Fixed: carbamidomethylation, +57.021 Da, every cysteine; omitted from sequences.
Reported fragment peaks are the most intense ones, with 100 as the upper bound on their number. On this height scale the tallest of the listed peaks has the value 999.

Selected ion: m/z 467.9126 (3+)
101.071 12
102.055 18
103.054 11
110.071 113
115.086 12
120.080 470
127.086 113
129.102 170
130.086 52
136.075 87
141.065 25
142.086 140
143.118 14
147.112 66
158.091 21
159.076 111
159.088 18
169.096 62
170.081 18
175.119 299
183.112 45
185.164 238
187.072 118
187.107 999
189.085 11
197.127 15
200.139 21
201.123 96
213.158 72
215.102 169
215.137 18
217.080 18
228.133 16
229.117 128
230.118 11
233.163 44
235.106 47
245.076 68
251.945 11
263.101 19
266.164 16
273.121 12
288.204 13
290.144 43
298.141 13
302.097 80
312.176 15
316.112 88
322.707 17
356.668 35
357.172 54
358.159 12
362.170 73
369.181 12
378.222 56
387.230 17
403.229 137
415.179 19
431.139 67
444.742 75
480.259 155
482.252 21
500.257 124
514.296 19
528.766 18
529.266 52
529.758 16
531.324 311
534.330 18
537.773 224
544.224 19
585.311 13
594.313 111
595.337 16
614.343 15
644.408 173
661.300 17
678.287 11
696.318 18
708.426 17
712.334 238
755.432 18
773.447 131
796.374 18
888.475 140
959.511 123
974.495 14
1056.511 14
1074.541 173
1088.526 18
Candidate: DVIDADEIKLDR
Confidence: 99%
Mass error: +0.9 ppm
Explained intensity: 67%
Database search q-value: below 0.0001
From protein: Diacylglycerol kinase (MEDL_54357, A0A8S3UFB3)
Residues: 713-724
Protein's organism: Mytilus edulis
Neutral mass: 1400.716 Da
Order not fixed by the main ion series: D1-V2
Identified fragments: 187.107 = a2 | 531.324 = y4 | 175.119 = y1 | 185.164 = int VI-CO | 537.773 = y9(2+) | 644.408 = y5 | 1074.541 = y9 | 215.102 = b2 | 480.259 = y8(2+) | 888.475 = y7 | 403.229 = y3 | 773.447 = y6 | 229.117 = int ID | 500.257 = b9(2+) | 959.511 = y8 | 187.072 = int DA | 159.076 = int DA-CO | 594.313 = y10(2+) | 201.123 = int ID-CO | 316.112 = int ADE | 302.097 = int DAD | 444.742 = y7(2+) | 213.158 = int VI | 245.076 = int DE | 431.139 = int DADE | 378.222 = y6-H2O(2+) | 529.266 = y9-NH3(2+) | 290.144 = y2 | 158.091 = y1-NH3 | 514.296 = y4-NH3 | 415.179 = int IDAD | 528.766 = y9-H2O(2+) | 102.055 = imm E | 217.080 = int DE-CO | 755.432 = y6-H2O | 387.230 = y6(2+) | 322.707 = y5(2+) | 266.164 = y4(2+) | 585.311 = y10-H2O(2+) | 273.121 = y2-NH3 | 358.159 = int DEI

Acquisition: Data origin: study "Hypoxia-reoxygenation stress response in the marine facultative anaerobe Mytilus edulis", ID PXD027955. The specimen is from Mytilus edulis. The sample: material: digestive gland mitochondria; extract: phosphoprotein enrichment; treatment: normoxic control. Enzyme: trypsin. Instrument used: Q Exactive.